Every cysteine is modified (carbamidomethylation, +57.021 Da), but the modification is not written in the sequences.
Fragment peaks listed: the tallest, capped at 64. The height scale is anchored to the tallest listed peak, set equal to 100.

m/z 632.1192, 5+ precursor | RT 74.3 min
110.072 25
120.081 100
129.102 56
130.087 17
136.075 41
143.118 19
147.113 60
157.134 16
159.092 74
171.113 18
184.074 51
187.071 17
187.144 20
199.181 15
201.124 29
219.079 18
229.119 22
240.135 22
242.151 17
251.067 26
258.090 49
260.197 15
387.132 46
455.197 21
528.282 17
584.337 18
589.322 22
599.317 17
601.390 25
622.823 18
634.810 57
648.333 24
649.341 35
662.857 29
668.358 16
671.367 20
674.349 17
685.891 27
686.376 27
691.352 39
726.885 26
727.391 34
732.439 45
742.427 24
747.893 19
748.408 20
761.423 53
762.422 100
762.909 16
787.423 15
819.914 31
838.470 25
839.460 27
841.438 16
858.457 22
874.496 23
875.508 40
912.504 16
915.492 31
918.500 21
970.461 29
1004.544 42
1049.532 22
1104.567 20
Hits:
1) RLEEASLLHQFQADADDIDAWMLDILK | secure
Modified residues: none
Calculated mass: 3155.5598 Da
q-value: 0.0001
Precursor neutral mass: 3155.560 Da
Residues the ladder does not order: R1-E4, S6-L8, H9-Q10, A13-D14, A15-D17, D19-A20, L23-D24
Fragment matches: 110.072 -> Imm-H; 120.081 -> Imm-F; 129.102 -> y1-H2O; 130.087 -> y1-NH3; 147.113 -> y1; 159.092 -> Imm-W; 187.144 -> y3^2; 260.197 -> y2; 528.282 -> b4; 589.322 -> b10^2; 599.317 -> b5; 601.390 -> y5; 662.857 -> b11^2; 726.885 -> b12^2; 727.391 -> b12^2 iso1; 732.439 -> y6; 819.914 -> b14^2; 912.504 -> b8; 918.500 -> y7; 970.461 -> b17^2; 1104.567 -> y9

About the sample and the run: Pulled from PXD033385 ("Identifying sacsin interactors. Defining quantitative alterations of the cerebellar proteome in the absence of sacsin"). Species in the dataset: Homo sapiens and Mus musculus. Protease used: trypsin. Precursor fragmentation: HCD.